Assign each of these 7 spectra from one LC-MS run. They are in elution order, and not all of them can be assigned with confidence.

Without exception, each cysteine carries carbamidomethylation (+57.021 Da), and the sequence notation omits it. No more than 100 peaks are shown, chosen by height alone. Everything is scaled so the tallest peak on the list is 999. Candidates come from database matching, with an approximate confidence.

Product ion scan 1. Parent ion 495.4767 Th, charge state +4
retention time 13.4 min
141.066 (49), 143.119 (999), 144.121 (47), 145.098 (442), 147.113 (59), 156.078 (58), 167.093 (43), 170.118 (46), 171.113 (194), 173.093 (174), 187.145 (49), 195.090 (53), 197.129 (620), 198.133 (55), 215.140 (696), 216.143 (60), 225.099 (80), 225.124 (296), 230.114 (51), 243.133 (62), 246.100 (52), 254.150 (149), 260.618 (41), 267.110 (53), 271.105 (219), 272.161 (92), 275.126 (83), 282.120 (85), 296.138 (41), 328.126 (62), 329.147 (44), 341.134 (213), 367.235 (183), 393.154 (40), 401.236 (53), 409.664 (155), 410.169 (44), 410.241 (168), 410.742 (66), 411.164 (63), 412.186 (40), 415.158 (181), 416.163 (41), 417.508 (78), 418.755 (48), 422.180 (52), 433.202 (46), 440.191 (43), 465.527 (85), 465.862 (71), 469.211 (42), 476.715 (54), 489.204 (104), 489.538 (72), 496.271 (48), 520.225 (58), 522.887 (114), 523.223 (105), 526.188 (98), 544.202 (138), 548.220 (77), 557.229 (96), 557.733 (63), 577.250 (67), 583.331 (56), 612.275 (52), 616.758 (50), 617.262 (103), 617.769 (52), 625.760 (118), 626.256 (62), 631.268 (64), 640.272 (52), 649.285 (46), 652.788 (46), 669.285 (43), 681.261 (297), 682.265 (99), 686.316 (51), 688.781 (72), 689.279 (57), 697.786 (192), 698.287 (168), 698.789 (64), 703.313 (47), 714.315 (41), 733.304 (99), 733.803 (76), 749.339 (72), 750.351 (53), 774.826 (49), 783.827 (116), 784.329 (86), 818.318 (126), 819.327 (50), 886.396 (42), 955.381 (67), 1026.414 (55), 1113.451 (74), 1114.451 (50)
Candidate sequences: {"ELGITAGSHSAHHHESGHD": "99%"}
Mods: none
Explained intensity: 72%
Specificity: one end was not made by the enzyme
Stretches of unproven order: E1-L2, G3-I4, G7-S8, H18-D19
Ion assignments:
143.12  internal LG-28
215.14  a2
145.10  internal TA-28
681.26  y6
225.12  b2-18
271.11  y2
341.13  y6(2+)
171.11  internal LG
697.79  y13(2+)
415.16  y4
173.09  internal TA
698.29  y13(2+) iso1
409.66  y7(2+)
544.20  y5
818.32  y7
625.76  y11(2+)
783.83  y15(2+)
522.89  y15(3+)
523.22  y15(3+) iso1
489.20  y14(3+)
733.30  y14(2+)
682.27  y6 iso1
526.19  y5-18
557.23  y10(2+)
272.16  a3
784.33  y15(2+) iso1
465.53  y13(3+)
282.12  internal GSH
275.13  internal HH
225.10  internal SH
417.51  y11(3+)
548.22  y10-18(2+)
733.80  y14(2+) iso1
1113.45  y10
688.78  y13-18(2+)
489.54  y14(3+) iso1
465.86  y13(3+) iso1
955.38  y8
698.79  y13(2+) iso2
557.73  y10(2+) iso1
411.16  internal HESG
626.26  y11(2+) iso1
243.13  b2
328.13  y3
216.14  a2 iso1
689.28  y13-18(2+) iso1
1026.41  y9
267.11  internal HE
195.09  internal GH
230.11  internal TAG
1114.45  y10 iso1
819.33  y7 iso1
616.76  y11-18(2+)
774.83  y15-18(2+)
144.12  internal LG-28 iso1
410.17  y7(2+) iso1
167.09  internal GH-28
296.14  internal HSA
416.16  y4 iso1
412.19  internal HHH

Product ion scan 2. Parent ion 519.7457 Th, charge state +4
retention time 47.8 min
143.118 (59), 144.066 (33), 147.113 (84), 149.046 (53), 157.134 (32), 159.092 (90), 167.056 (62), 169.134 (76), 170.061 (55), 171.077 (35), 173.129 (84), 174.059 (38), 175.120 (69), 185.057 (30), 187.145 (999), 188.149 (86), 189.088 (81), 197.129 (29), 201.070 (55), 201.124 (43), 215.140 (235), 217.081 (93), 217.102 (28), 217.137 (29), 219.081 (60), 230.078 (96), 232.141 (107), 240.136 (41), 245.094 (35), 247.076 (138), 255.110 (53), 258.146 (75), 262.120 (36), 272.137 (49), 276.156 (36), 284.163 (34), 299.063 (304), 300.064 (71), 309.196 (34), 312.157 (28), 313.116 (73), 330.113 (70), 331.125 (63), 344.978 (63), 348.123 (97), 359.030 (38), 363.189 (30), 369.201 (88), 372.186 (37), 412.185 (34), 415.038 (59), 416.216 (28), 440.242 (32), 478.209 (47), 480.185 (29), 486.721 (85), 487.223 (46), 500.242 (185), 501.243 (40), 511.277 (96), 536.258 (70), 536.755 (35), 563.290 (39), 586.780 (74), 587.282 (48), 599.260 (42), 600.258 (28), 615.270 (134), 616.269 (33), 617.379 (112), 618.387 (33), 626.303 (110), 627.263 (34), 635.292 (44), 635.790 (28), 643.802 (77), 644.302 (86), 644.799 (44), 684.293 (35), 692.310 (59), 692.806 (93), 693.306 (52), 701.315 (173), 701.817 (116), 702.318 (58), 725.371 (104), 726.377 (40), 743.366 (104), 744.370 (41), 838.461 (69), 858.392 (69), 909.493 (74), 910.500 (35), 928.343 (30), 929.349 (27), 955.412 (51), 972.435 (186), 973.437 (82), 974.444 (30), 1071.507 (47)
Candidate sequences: {"TLMDTIN(deam)NTVNDKDMHGR": "75%", "TLMDTINN(deam)TVNDKDMHGR": "20%"}
The doubt is over which residue is modified.
Ion assignments (top candidate):
187.15  a2
215.14  b2
972.44  y8
500.24  y4
701.32  y12(2+)
247.08  internal MD
615.27  y5
701.82  y12(2+) iso1
232.14  y2
743.37  y6
348.12  internal MDT
230.08  internal N(deam)N
692.81  y12-17(2+)
217.08  internal DT
369.20  y3
188.15  a2 iso1
644.30  y11(2+) iso1
486.72  y8(2+)
173.13  internal TV-28
973.44  y8 iso1
189.09  internal DT-28
643.80  y11(2+)
586.78  y10(2+)
313.12  internal N(deam)NT-18
330.11  internal MDT-18
536.26  y9(2+)
858.39  y7
175.12  y1
331.13  internal N(deam)NT
219.08  internal MD-28
692.31  y12-18(2+)
702.32  y12(2+) iso2
693.31  y12-17(2+) iso1
955.41  y8-17
587.28  y10(2+) iso1
478.21  y8-17(2+)
1071.51  y9
487.22  y8(2+) iso1
635.29  y11-17(2+)
644.80  y11(2+) iso2
201.12  internal TV
744.37  y6 iso1
501.24  y4 iso1
372.19  y6(2+)
536.76  y9(2+) iso1
616.27  y5 iso1
974.44  y8 iso2
197.13  b2-18
635.79  y11-17(2+) iso1

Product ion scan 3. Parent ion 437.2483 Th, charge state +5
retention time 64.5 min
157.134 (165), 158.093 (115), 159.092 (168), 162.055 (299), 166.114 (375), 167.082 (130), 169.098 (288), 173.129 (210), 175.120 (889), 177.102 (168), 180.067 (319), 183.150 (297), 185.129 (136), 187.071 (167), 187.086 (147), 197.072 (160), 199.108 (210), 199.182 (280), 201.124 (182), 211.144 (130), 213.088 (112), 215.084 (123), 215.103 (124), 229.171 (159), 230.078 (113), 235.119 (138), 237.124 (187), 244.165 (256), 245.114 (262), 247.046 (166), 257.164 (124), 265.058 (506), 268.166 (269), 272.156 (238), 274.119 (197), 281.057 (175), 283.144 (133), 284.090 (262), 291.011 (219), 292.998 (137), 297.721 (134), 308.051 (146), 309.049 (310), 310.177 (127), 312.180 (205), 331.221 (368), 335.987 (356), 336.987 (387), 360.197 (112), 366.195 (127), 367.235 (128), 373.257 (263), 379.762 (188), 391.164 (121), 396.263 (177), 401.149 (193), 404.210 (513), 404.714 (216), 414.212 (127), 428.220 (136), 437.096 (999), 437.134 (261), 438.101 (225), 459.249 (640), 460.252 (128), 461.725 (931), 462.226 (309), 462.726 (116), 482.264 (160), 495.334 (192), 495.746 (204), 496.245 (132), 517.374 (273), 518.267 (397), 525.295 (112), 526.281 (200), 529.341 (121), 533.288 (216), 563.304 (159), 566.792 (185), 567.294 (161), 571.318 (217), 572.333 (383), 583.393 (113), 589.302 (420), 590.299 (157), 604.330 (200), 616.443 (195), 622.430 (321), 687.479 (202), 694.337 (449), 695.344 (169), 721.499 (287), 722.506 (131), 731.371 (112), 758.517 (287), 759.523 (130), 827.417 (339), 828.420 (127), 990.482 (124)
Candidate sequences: {"LLKPAVVVDNPLDTYPDRR at M+1": "95%"}
Mods: none
Explained intensity: 29%
Stretches of unproven order: L1-K3, P4-V6, V8-N10, T14-Y15, P16-D17
Ion assignments:
461.73  y7(2+)
175.12  y1
404.21  y6(2+)
518.27  y8(2+)
166.11  y2(2+)
331.22  y2
622.43  b6
462.23  y7(2+) iso1
721.50  b7
199.18  a2
268.17  internal PAV
272.16  y4(2+)
404.71  y6(2+) iso1
526.28  y4-17
566.79  y9(2+)
396.26  internal KPAV
567.29  y9(2+) iso1
722.51  b7 iso1
367.24  internal PAVV
366.20  y16(5+)
462.73  y7(2+) iso2
158.09  y1-17
525.30  y4-18

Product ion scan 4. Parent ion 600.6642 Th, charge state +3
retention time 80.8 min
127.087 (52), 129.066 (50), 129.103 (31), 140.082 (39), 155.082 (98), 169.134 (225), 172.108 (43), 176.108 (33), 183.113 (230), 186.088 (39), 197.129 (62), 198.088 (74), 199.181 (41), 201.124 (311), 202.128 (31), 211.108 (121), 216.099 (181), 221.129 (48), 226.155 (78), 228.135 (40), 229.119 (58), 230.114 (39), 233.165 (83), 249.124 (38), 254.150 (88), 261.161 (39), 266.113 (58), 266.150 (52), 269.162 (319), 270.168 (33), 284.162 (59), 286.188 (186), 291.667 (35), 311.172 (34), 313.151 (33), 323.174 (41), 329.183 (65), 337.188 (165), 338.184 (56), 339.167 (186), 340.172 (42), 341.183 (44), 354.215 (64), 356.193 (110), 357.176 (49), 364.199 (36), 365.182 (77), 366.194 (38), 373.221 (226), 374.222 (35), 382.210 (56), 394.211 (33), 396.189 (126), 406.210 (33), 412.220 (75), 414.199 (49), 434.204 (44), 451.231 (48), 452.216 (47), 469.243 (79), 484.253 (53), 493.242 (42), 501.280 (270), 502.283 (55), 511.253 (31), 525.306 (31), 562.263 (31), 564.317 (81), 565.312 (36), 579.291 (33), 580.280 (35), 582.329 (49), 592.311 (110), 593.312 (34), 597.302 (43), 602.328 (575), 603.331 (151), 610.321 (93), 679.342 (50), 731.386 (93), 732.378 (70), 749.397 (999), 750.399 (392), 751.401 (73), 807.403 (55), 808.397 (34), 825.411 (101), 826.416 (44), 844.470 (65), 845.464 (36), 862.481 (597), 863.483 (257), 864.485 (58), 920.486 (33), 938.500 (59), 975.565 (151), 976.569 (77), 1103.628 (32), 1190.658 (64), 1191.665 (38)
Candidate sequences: {"EVQGPVSQILFTQSPR(me)": "90%"}
Mods: methylation on R16
Explained intensity: 82%
Stretches of unproven order: E1-V2, P15-R16
Ion assignments:
749.40  y6
862.48  y7
602.33  y5
750.40  y6 iso1
269.16  y2-17
201.12  a2
501.28  y4
863.48  y7 iso1
373.22  y3
169.13  internal PV-28
339.17  b3-18
286.19  y2
216.10  internal SQ
603.33  y5 iso1
975.57  y8
396.19  b4-18
211.11  b2-18
356.19  y3-17
592.31  b6-18
825.41  b8
155.08  internal GP
731.39  y6-18
610.32  b6
254.15  internal GPV
233.17  internal LF-28
976.57  y8 iso1
412.22  internal PVSQ
198.09  internal SQ-18
751.40  y6 iso2
844.47  y7-18
329.18  a3
1190.66  y10
197.13  internal PV
938.50  b9
284.16  internal PVS
864.49  y7 iso2
229.12  b2
382.21  internal VQGP
502.28  y4 iso1
807.40  b8-18
484.25  y4-17
266.15  internal PVS-18
127.09  internal GP-28
679.34  b7-18
582.33  a6
414.20  b4
357.18  b3
221.13  internal FT-28
341.18  internal GPVS
826.42  b8 iso1
172.11  y1-17
493.24  b5-18
340.17  b3-18 iso1
228.14  internal VQ
261.16  internal LF
230.11  internal TQ
186.09  internal QG
249.12  internal FT
366.19  y6-18(2+)
1191.67  y10 iso1
374.22  y3 iso1
593.31  b6-18 iso1
270.17  y2-17 iso1
920.49  b9-18
313.15  internal QSP
1103.63  y9
202.13  a2 iso1
525.31  internal PVSQI
511.25  b5

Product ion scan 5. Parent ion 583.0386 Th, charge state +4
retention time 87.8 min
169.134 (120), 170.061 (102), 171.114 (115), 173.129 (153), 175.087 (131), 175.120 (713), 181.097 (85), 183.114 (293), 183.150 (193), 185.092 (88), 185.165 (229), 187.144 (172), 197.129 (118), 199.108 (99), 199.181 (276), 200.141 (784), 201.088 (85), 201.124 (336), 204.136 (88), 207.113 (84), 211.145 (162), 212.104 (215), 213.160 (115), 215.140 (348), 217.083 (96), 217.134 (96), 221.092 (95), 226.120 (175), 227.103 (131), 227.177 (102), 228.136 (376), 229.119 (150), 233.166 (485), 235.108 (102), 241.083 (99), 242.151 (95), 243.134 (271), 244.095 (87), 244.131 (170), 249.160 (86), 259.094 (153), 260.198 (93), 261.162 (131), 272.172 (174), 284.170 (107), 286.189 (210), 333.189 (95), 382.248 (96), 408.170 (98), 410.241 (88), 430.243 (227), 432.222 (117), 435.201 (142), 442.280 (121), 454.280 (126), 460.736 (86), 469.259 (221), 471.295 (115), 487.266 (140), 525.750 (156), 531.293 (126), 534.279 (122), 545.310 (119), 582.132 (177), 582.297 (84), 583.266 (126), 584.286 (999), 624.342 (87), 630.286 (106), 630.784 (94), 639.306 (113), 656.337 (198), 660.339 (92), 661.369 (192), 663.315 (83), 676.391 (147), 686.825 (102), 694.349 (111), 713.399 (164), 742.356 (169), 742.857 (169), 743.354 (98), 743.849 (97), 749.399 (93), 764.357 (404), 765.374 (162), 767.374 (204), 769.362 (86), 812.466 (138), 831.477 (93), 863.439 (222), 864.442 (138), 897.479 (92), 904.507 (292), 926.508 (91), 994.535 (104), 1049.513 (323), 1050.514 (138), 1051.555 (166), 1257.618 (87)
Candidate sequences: {"NLIEN(deam)KMPEAHWVTEVMER at M+2": "65%", "N(deam)LIENKMPEAHWVTEVMER at M+2": "25%"}
Ion assignments (top candidate):
200.14  a2
175.12  y1
764.36  y6
228.14  b2
1049.51  y8
863.44  y7
742.36  y12(2+)
742.86  y12(2+) iso1
713.40  b6
435.20  y3
864.44  y7 iso1
1050.51  y8 iso1
534.28  y4
432.22  y7(2+)
743.35  y12(2+) iso2
743.85  y12(2+) iso3
1257.62  y10
663.32  y5

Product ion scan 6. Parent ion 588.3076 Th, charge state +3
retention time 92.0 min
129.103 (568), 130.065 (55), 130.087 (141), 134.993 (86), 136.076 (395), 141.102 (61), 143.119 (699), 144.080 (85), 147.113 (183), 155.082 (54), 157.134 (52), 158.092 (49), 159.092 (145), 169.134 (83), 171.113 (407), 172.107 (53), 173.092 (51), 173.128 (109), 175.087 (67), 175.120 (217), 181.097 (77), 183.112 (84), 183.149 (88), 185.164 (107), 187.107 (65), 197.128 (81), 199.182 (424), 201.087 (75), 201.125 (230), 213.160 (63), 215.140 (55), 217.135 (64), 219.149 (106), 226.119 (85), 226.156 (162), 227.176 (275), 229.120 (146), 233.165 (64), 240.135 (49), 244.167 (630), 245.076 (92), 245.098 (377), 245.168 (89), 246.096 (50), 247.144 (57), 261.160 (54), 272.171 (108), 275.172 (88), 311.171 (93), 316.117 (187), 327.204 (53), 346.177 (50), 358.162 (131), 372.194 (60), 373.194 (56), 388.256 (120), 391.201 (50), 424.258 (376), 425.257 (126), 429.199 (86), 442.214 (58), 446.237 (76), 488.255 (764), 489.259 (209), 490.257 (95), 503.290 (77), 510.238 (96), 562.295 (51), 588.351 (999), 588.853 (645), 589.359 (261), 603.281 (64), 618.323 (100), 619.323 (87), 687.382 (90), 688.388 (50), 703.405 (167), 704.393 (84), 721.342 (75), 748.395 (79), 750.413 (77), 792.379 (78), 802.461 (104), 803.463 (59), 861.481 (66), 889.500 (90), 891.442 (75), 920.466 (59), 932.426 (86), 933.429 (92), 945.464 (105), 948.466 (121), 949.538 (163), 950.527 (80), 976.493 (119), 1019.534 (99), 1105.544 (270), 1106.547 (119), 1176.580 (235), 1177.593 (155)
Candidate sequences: {"VAEDLLIDGVLDPM(ox)PK with a sodium ion in place of a proton (+21.982 Da) (unlocalised)": "90%"}
Ion assignments:
488.26  y4
143.12  a2
244.17  y2
129.10  y1-18
171.11  b2
424.26  y4-64
489.26  y4 iso1
316.12  internal AED
147.11  y1
226.16  y2-18
130.09  y1-17
358.16  internal EDL
425.26  y4-64 iso1
948.47  b9
945.46  y9-64
618.32  y11(2+)
245.17  y2 iso1
429.20  internal AEDL
891.44  b8
603.28  y5
920.47  a9
373.19  y3-18
327.20  y3-64
391.20  y3

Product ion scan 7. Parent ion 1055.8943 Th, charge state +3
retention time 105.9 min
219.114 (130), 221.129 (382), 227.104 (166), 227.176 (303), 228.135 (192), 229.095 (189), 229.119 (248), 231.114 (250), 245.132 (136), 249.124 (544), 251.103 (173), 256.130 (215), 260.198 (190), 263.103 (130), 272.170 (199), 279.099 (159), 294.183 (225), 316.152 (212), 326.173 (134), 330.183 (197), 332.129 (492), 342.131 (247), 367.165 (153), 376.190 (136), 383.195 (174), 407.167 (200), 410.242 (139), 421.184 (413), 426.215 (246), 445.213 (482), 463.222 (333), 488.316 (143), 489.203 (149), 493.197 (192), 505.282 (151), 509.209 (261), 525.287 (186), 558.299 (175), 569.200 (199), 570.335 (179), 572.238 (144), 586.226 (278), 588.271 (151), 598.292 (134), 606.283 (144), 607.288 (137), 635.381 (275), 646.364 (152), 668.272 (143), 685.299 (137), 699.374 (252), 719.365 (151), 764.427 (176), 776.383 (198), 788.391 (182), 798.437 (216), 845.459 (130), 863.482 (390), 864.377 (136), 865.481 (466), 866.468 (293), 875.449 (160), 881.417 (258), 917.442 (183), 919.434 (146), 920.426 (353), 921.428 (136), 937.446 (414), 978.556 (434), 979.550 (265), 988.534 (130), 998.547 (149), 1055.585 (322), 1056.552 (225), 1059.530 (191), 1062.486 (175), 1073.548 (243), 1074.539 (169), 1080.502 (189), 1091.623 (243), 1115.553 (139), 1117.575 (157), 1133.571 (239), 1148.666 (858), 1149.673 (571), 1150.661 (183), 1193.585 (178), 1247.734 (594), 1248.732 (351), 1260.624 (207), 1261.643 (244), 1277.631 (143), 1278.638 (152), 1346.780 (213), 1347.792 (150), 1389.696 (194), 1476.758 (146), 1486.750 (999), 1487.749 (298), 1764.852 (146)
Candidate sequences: {"LLTGNFSGM(ox)PVVNNNNEVVGIITEFDLIK at M+2": "85%"}
Mods: oxidation on M9
Explained intensity: 29%
Stretches of unproven order: T3-F6, S7-M9, P10-V11, V12-E17, D26-L27, I28-K29
Ion assignments:
1148.67  y10
1247.73  y11
1149.67  y10 iso1
865.48  y7
978.56  y8
937.45  b9
920.43  b9-17
1248.73  y11 iso1
227.18  b2
635.38  y5
1091.62  y9
1133.57  b11
1346.78  y12
493.20  internal TEFD
260.20  y2
764.43  y6
646.36  b6
1347.79  y12 iso1
919.43  b9-18
488.32  y4
410.24  internal PVVN
1115.55  b11-18
376.19  internal FDL
921.43  b9-17 iso1

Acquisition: Organisms in this study: Candidatus Kuenenia stuttgartensis and Candidatus Brocadia sapporoensis. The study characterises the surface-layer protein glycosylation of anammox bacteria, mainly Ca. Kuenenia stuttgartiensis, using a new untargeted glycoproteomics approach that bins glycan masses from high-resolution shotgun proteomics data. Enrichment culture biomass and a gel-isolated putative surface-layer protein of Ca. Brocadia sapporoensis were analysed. Sample conditions: material: enrichment culture biomass. Protease: trypsin. Instrument and fragmentation method: Q Exactive, HCD.